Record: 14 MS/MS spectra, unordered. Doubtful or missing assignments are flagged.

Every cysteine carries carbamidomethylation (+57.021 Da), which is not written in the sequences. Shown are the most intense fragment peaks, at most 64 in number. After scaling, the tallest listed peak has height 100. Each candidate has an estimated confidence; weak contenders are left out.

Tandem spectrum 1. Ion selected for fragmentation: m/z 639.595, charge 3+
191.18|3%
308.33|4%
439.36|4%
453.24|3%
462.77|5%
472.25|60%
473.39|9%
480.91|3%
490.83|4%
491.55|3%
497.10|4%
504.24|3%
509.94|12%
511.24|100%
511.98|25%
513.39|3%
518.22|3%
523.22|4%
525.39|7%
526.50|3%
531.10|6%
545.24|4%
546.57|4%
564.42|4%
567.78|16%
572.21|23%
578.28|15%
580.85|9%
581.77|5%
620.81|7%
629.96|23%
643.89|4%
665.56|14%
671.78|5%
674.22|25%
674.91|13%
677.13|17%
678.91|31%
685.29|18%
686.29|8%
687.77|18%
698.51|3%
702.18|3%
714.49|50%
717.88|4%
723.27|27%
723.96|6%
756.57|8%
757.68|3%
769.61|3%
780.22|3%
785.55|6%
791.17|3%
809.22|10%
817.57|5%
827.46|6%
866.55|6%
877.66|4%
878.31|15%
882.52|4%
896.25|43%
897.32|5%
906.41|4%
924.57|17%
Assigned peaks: 472.25 = y4 | 685.29 = y7 | 756.57 = y8 | 827.46 = y9 | 924.57 = y10 | 462.77 = y10 2+ | 511.24 = y11 2+ | 809.22 = b6 | 896.25 = b7 | 687.77 = b13 2+ | 791.17 = b6-H2O | 878.31 = b7-H2O | 572.21 = b10-H2O 2+ | 567.78 = b11-H3PO4 2+ | 678.91 = b13-H2O 2+ | 674.22 = b14-H3PO4 2+ | 723.27 = b14 2+ or b15-H3PO4 2+ | 473.39 = y4 isotope | 686.29 = y7 isotope | 757.68 = y8 isotope | 897.32 = b7 isotope
Top hit: S[+79.9663]RS[+79.9663]CSASPPAAAAAPAER
Confidence: possible
Other possibilities: SRS[+79.9663]CS[+79.9663]ASPPAAAAAPAER, unlikely; SRSCS[+79.9663]AS[+79.9663]PPAAAAAPAER, unlikely; S[+79.9663]RSCS[+79.9663]ASPPAAAAAPAER, unlikely
Same sequence; the site is what is uncertain.
Precursor neutral mass: 1915.763 Da

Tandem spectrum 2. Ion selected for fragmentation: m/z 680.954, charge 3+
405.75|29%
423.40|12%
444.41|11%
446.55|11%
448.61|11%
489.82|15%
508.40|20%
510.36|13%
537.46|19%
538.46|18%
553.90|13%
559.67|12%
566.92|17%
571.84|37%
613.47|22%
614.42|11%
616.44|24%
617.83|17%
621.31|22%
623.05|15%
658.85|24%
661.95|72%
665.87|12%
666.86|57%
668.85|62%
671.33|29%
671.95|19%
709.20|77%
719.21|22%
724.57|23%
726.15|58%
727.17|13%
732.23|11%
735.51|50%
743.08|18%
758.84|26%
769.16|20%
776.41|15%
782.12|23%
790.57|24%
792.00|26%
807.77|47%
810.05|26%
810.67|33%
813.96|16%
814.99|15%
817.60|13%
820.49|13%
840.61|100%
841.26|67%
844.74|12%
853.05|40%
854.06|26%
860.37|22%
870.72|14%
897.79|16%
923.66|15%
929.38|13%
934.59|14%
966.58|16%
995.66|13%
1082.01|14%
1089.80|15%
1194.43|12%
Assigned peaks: 709.20 = y6 | 661.95 = y15 2+ | 735.51 = y16 2+ | 571.84 = b5 | 719.21 = b6 | 559.67 = b13 2+ | 666.86 = b15 2+ | 860.37 = b19 2+ | 553.90 = b5-H2O | 617.83 = b15-H3PO4 2+ | 810.05 = y7 or b18 2+
Top hit: GM[+15.9949]S[+79.9663]SLFGGGGGGGLTGNDTFR
Confidence: likely
Other possibilities: GM[+15.9949]SS[+79.9663]LFGGGGGGGLTGNDTFR, unlikely
Same sequence; the site is what is uncertain.
Precursor neutral mass: 2039.840 Da

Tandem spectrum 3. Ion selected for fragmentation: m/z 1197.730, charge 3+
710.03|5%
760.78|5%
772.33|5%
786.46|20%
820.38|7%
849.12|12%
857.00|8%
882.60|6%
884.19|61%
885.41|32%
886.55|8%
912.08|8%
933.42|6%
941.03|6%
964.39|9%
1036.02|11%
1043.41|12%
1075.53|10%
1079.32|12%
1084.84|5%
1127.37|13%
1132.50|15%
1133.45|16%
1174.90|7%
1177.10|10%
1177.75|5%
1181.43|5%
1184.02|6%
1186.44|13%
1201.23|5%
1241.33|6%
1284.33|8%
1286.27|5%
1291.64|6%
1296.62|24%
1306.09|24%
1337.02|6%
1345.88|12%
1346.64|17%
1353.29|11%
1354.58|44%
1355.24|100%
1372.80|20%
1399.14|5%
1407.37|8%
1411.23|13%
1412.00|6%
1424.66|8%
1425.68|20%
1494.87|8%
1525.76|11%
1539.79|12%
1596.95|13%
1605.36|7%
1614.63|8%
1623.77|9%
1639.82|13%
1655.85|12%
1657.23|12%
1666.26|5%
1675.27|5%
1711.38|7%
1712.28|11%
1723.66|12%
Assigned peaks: 849.12 = y7 | 964.39 = y8 | 1079.32 = y9 | 1711.38 = y15 | 1241.33 = y21 2+ | 1354.58 = y23 2+ | 1411.23 = y24 2+ | 1525.76 = y26 2+ | 884.19 = b7 | 941.03 = b15 2+ | 1407.37 = y12-NH3 | 1605.36 = b13-NH3 | 1075.53 = b18-H2O 2+
Top hit: RM[+15.9949]GT[+79.9663]NDLPETT[+79.9663]DDEEGDDDDDDDEDEEEAK
Confidence: possible
Other possibilities: RM[+15.9949]GT[+79.9663]NDLPET[+79.9663]TDDEEGDDDDDDDEDEEEAK, possible
Same sequence; the site is what is uncertain.
Precursor neutral mass: 3590.168 Da

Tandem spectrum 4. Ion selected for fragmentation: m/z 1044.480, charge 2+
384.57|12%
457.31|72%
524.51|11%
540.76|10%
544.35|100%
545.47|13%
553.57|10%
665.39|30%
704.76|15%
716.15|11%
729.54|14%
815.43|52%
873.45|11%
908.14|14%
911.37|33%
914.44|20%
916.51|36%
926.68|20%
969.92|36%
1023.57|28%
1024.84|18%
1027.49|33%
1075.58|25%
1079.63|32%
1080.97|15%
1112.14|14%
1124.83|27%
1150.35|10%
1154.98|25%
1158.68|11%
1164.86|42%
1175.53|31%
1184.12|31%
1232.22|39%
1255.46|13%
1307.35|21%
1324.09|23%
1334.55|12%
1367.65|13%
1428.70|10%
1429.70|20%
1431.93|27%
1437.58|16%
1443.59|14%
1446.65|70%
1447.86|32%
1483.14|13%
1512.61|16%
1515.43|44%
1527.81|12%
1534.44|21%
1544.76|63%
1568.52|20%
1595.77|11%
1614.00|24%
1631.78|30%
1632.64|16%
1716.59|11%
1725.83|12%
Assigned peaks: 457.31 = y5 | 544.35 = y6 | 815.43 = y9 | 916.51 = y10 | 1079.63 = y11 | 1544.76 = b13 | 1631.78 = b14 | 911.37 = b8-H3PO4 | 1175.53 = b10-H3PO4 | 1446.65 = b13-H3PO4 | 545.47 = y6 isotope | 1632.64 = b14 isotope
Top hit: S[+79.9663]LEELEDLYTSALSPGGAR
Confidence: probable
Elemental formula: C86H139N22O36P
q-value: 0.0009
Precursor neutral mass: 2086.945 Da

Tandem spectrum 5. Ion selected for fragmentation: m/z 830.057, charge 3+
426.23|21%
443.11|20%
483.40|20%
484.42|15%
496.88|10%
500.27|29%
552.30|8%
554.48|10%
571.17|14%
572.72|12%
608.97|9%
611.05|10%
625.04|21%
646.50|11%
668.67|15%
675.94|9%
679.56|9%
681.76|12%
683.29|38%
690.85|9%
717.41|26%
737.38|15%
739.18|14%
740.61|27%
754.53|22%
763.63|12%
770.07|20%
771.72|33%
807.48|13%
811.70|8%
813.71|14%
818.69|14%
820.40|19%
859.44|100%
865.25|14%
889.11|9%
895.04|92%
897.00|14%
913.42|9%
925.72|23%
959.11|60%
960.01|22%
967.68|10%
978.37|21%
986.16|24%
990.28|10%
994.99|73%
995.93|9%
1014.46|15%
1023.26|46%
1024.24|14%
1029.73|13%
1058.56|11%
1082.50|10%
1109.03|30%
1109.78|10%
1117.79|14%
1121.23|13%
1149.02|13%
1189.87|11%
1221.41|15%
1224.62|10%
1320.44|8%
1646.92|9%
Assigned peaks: 443.11 = y4 | 500.27 = y5 | 571.17 = y6 | 771.72 = y8 | 913.42 = y10 | 865.25 = b10 | 611.05 = b15 2+ | 646.50 = b16 2+ | 681.76 = b17 2+ | 717.41 = b18 2+ | 1646.92 = b21 | 859.44 = b22 2+ | 895.04 = b23 2+ | 959.11 = b24 2+ | 994.99 = b25 2+ | 1023.26 = b26 2+ | 1109.03 = b28 2+ | 426.23 = y4-NH3 | 683.29 = y7-NH3 | 668.67 = b18-H3PO4 2+ | 986.16 = b25-H2O 2+ | 1014.46 = b26-H2O 2+
Top hit: APSGGGS[+79.9663]TGLAAAAAAAAAAAAAEAGNGPR
Confidence: unlikely
Other possibilities: APS[+79.9663]GGGSTGLAAAAAAAAAAAAAEAGNGPR, unlikely; APSGGGST[+79.9663]GLAAAAAAAAAAAAAEAGNGPR, unlikely
Same sequence; the site is what is uncertain.
Precursor neutral mass: 2487.149 Da

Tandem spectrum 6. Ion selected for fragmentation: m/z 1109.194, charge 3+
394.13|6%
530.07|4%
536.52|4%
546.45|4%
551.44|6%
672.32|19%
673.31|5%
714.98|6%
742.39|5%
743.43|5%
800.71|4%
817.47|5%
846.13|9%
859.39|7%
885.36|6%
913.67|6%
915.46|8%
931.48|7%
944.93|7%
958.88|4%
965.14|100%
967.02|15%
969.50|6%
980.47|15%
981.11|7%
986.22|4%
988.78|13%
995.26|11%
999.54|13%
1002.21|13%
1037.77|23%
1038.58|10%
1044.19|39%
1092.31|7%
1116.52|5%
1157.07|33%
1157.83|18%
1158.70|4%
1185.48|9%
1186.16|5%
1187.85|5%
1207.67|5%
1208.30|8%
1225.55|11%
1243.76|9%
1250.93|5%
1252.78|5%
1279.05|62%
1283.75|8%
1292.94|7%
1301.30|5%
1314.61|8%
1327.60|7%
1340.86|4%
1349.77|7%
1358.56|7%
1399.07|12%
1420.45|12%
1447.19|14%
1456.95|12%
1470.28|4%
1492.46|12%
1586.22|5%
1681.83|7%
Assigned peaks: 743.43 = y9 | 885.36 = y11 | 967.02 = y22 2+ | 1002.21 = y23 2+ | 1037.77 = y24 2+ | 1157.07 = y27 2+ | 1447.19 = y34 2+ | 965.14 = y34 3+ | 1185.48 = b25 2+ | 1327.60 = b29 2+ | 1399.07 = b31 2+ | 1340.86 = y32-H2O 2+ | 915.46 = b10-H3PO4 | 995.26 = b10-H2O | 1225.55 = b14-H3PO4 | 944.93 = b20-H3PO4 2+ | 980.47 = b21-H3PO4 2+ | 1207.67 = b27-H3PO4 2+ | 672.32 = y8 or b7-H3PO4 | 1279.05 = y30 2+ or b29-H3PO4 2+ | 1314.61 = y31 2+ or b30-H3PO4 2+
Top hit: S[+79.9663]VS[+79.9663]PPAAGADPAAAAAQQQHAAAVAAAAAAAAAAAVK
Confidence: confident
Elemental formula: C135H223N43O51P2
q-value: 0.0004
Precursor neutral mass: 3324.560 Da

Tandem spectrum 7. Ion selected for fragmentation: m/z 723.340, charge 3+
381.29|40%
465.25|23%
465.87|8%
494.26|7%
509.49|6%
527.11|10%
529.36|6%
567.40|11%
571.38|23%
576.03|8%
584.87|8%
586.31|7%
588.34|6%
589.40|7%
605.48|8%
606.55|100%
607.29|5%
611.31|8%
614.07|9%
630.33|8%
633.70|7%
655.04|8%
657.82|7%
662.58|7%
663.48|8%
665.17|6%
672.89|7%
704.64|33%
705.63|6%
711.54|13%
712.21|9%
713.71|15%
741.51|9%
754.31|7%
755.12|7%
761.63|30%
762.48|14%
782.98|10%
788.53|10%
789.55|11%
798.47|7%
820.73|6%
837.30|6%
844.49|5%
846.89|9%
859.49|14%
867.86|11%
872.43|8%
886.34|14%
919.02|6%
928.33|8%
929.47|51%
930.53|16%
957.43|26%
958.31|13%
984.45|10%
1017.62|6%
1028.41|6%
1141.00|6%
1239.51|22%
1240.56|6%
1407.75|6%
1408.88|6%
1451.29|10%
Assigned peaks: 567.40 = y5 | 381.29 = y7 2+ | 929.47 = y9 | 465.25 = y9 2+ | 529.36 = y11 2+ | 606.55 = y13 2+ | 741.51 = y17 2+ | 984.45 = y21 2+ | 886.34 = b9 | 957.43 = b10 | 584.87 = b13 2+ | 1239.51 = b14 | 704.64 = b16 2+ | 589.40 = b6-H3PO4 | 859.49 = b10-H3PO4 | 576.03 = b13-H2O 2+ | 571.38 = b14-H3PO4 2+ | 611.31 = b14-H2O 2+ | 930.53 = y9 isotope | 958.31 = b10 isotope | 1240.56 = b14 isotope
Top hit: SLTM[+15.9949]AS[+79.9663]GAAAPGGAPAPPPPPEK
Confidence: possible
Other possibilities: SLT[+79.9663]M[+15.9949]ASGAAAPGGAPAPPPPPEK, unlikely; S[+79.9663]LTM[+15.9949]ASGAAAPGGAPAPPPPPEK, unlikely
Same sequence; the site is what is uncertain.
Precursor neutral mass: 2166.998 Da

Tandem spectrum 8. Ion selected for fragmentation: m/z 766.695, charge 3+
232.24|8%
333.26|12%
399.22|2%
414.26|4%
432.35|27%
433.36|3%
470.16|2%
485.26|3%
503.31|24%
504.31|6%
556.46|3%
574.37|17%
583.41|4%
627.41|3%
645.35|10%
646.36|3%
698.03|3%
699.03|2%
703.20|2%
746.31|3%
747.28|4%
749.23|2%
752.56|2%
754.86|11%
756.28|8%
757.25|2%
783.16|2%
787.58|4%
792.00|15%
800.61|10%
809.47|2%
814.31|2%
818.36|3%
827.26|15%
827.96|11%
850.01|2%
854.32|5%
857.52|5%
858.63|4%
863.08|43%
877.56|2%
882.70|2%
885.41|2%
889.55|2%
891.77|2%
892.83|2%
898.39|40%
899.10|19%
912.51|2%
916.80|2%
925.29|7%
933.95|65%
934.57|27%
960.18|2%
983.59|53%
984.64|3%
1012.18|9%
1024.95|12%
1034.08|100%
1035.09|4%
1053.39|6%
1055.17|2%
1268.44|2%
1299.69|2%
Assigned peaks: 232.24 = y2 | 333.26 = y3 | 432.35 = y4 | 503.31 = y5 | 574.37 = y6 | 645.35 = y7 | 787.58 = y9 | 1268.44 = b14 | 756.28 = b17 2+ | 792.00 = b18 2+ | 827.26 = b19 2+ | 863.08 = b20 2+ | 898.39 = b21 2+ | 933.95 = b22 2+ | 983.59 = b23 2+ | 1034.08 = b24 2+ | 414.26 = y4-H2O | 485.26 = y5-H2O | 627.41 = y7-H2O | 912.51 = y11-NH3 | 800.61 = y19-H2O 2+ | 399.22 = b5-H3PO4 | 470.16 = b6-H3PO4 | 583.41 = b7-H3PO4 | 818.36 = b19-H2O 2+ | 1024.95 = b24-H2O 2+ | 433.36 = y4 isotope | 504.31 = y5 isotope | 646.36 = y7 isotope
Top hit: S[+79.9663]NSGAALGSDTGAVTAAAAAAAVTGR
Confidence: possible
Other possibilities: SNS[+79.9663]GAALGSDTGAVTAAAAAAAVTGR, unlikely; SNSGAALGS[+79.9663]DTGAVTAAAAAAAVTGR, unlikely
Same sequence; the site is what is uncertain.
Precursor neutral mass: 2297.063 Da

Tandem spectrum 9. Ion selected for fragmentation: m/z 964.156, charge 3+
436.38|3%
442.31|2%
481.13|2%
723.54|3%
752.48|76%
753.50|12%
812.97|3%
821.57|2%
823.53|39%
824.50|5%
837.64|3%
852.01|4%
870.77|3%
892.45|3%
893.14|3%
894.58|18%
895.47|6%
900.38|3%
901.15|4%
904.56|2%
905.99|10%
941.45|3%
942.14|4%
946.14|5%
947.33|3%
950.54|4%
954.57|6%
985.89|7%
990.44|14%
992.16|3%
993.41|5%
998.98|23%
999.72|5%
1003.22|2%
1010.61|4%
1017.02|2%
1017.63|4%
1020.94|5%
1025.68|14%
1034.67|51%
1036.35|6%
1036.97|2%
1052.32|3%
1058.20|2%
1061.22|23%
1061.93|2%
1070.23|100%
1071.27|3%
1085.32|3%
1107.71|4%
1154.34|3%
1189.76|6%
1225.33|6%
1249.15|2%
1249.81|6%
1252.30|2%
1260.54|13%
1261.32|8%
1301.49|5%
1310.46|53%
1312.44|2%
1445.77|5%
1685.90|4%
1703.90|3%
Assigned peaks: 442.31 = y4 | 752.48 = y8 | 823.53 = y9 | 894.58 = y10 | 1107.71 = y13 | 1249.81 = y15 | 998.98 = b21 2+ | 1034.67 = b22 2+ | 1070.23 = b23 2+ | 1189.76 = b26 2+ | 1225.33 = b27 2+ | 1260.54 = b28 2+ | 1310.46 = b29 2+ | 993.41 = b9-NH3 | 1685.90 = b18-H3PO4 | 1025.68 = b22-H2O 2+ | 1020.94 = b23-H3PO4 2+ | 1061.22 = b23-H2O 2+ | 990.44 = b21-H2O 2+ or b21-NH3 2+ | 753.50 = y8 isotope | 824.50 = y9 isotope | 895.47 = y10 isotope
Top hit: NST[+79.9663]PSRDTAPAAPVPVAAAAAAAPAAAAVPR
Confidence: possible
Other possibilities: NS[+79.9663]TPSRDTAPAAPVPVAAAAAAAPAAAAVPR, unlikely; NSTPSRDT[+79.9663]APAAPVPVAAAAAAAPAAAAVPR, unlikely; NSTPS[+79.9663]RDTAPAAPVPVAAAAAAAPAAAAVPR, unlikely
Same sequence; the site is what is uncertain.
Precursor neutral mass: 2889.446 Da

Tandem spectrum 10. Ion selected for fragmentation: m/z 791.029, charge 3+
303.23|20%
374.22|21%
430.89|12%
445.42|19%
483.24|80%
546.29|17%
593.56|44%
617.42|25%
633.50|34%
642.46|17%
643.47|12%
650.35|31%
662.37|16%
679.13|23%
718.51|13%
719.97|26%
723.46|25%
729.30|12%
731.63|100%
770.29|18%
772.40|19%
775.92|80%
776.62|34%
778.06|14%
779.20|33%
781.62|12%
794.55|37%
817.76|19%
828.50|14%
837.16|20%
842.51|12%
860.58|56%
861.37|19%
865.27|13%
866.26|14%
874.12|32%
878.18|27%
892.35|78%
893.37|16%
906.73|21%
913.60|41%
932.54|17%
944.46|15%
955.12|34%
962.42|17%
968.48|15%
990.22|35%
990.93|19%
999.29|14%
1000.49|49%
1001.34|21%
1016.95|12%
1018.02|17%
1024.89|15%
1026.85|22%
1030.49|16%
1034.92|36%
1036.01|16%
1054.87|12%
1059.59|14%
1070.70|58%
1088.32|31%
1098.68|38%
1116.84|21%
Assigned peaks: 303.23 = y3 | 374.22 = y4 | 445.42 = y5 | 546.29 = y6 | 617.42 = y7 | 642.46 = y13 2+ | 775.92 = y16 2+ | 892.35 = b9 | 1088.32 = b11 | 842.51 = b16 2+ | 878.18 = b17 2+ | 913.60 = b18 2+ | 999.29 = b20 2+ | 1034.92 = b21 2+ | 1070.70 = b22 2+ | 593.56 = y13-H3PO4 2+ | 723.46 = b8-H3PO4 | 955.12 = b19-H2O 2+ | 893.37 = b9 isotope
Top hit: DLS[+79.9663]PAGSLAPVS[+79.9663]PLM[+15.9949]AAATAAAGR
Confidence: likely
Other possibilities: DLSPAGS[+79.9663]LAPVS[+79.9663]PLM[+15.9949]AAATAAAGR, unlikely
Same sequence; the site is what is uncertain.
Precursor neutral mass: 2370.065 Da

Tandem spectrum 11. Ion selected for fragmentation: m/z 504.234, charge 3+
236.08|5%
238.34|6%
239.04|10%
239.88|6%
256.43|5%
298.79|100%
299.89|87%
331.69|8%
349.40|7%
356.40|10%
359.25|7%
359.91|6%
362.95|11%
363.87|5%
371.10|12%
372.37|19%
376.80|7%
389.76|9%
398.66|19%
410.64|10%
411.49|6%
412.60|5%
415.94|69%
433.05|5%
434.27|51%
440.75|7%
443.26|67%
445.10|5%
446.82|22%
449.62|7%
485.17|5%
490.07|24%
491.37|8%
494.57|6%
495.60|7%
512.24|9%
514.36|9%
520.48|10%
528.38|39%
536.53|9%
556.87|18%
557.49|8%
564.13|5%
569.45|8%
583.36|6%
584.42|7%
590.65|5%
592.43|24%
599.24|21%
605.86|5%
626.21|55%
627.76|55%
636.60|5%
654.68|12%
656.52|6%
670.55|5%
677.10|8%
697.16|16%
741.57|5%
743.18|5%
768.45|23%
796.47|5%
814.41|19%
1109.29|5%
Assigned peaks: 626.21 = y6 | 697.16 = y7 | 768.45 = y8 | 491.37 = y11 2+ | 605.86 = y14 2+ | 372.37 = b10 2+ | 814.41 = b11 | 443.26 = b12 2+ | 236.08 = y5-H3PO4 2+ | 528.38 = y6-H3PO4 | 599.24 = y7-H3PO4 | 446.82 = y10-H2O 2+ | 556.87 = y14-H3PO4 2+ | 592.43 = y15-H3PO4 2+ | 627.76 = y16-H3PO4 2+ | 512.24 = b7-H2O | 583.36 = b8-H2O | 796.47 = b11-H2O | 398.66 = b11-H2O 2+ | 434.27 = b12-H2O 2+ | 371.10 = y9-H3PO4 2+ or b5-NH3
Top hit: GTAASAAAAAAAGS[+79.9663]PSAK
Confidence: likely
Other possibilities: GTAASAAAAAAAGSPS[+79.9663]AK, unlikely
Same sequence; the site is what is uncertain.
Precursor neutral mass: 1509.680 Da

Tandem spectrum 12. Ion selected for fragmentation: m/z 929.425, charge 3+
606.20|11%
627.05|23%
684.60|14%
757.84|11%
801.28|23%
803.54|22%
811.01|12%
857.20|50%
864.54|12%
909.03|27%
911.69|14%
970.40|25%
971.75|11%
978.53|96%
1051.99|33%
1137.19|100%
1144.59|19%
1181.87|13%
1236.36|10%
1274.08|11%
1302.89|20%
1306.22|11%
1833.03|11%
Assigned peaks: 1181.87 = y10 | 627.05 = y11 2+ | 978.53 = y17 2+ | 1051.99 = y18 2+ | 1137.19 = y20 2+ | 1236.36 = y22 2+ | 684.60 = b7 | 801.28 = y15-H3PO4 2+ | 911.69 = b9-NH3 | 971.75 = b18-H2O 2+ | 803.54 = b15 2+ or a8
Top hit: [-17.0265]-QGFVVLGFPCNQFGAQEPGS[+79.9663]NQTIK
Confidence: possible
Other possibilities: [-17.0265]-QGFVVLGFPCNQFGAQEPGSNQT[+79.9663]IK, unlikely
Same sequence; the site is what is uncertain.
Precursor neutral mass: 2785.253 Da

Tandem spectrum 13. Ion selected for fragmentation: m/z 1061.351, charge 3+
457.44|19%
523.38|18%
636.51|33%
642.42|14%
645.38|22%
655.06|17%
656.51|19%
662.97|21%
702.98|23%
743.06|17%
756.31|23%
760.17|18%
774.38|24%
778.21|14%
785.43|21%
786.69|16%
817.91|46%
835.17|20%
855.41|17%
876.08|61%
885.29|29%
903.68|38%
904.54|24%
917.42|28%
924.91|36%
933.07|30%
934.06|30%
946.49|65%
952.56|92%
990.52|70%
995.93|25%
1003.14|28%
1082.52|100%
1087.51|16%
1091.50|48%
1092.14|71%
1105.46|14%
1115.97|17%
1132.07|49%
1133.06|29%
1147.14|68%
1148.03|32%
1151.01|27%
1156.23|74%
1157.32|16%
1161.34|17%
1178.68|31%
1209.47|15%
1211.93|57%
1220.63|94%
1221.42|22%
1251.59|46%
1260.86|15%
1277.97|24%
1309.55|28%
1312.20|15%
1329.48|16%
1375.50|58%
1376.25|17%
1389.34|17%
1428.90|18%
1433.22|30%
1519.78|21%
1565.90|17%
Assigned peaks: 457.44 = y5 | 656.51 = y7 | 785.43 = y8 | 523.38 = y10 2+ | 702.98 = y13 2+ | 1519.78 = y14 | 760.17 = y14 2+ | 817.91 = y15 2+ | 933.07 = y17 2+ | 990.52 = y18 2+ | 1091.50 = y20 2+ | 1156.23 = y21 2+ | 1220.63 = y22 2+ | 1277.97 = y23 2+ | 743.06 = b6 | 1433.22 = b12
Top hit: DDS[+79.9663]DDDEEDSDDDDDDEDMEEAKPAAAK
Confidence: probable
Elemental formula: C117H173N30O70PS
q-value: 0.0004
Precursor neutral mass: 3181.031 Da

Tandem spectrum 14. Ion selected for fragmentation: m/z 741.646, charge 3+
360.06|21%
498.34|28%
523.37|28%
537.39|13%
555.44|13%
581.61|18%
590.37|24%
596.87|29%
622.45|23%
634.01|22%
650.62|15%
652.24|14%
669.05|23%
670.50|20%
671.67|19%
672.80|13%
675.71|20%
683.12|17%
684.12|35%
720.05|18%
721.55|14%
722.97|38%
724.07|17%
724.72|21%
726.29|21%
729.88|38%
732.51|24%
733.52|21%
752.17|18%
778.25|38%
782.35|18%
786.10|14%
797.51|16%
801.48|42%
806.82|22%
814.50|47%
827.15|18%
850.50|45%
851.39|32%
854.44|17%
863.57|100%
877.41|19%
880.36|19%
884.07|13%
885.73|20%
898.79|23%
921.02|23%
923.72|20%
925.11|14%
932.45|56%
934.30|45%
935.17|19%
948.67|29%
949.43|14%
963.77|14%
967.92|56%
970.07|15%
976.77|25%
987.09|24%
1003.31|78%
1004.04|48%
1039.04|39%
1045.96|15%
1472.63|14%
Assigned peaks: 360.06 = y4 | 523.37 = y5 | 622.45 = y6 | 880.36 = y8 | 778.25 = y14 2+ | 863.57 = y17 2+ | 898.79 = y18 2+ | 934.30 = y19 2+ | 970.07 = y20 2+ | 555.44 = b8 | 726.29 = b11 | 1472.63 = b17 | 801.48 = b18 2+ | 932.45 = b20 2+ | 967.92 = b21 2+ | 1003.31 = b22 2+ | 1039.04 = b23 2+ | 590.37 = y11-H3PO4 2+ | 786.10 = y16-H3PO4 2+ | 814.50 = y17-H3PO4 2+ | 854.44 = y17-H2O 2+ | 921.02 = y20-H3PO4 2+ | 498.34 = b7 or y9 2+
Top hit: AAAAAAAGGGGGYDS[+79.9663]DEEVYAAAK
Confidence: probable
Elemental formula: C90H136N25O39P
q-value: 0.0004
Precursor neutral mass: 2221.916 Da

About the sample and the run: Enzymatic digestion was performed using trypsin. Acquired on LTQ Orbitrap. Fragment tolerance: 0.5 m/z.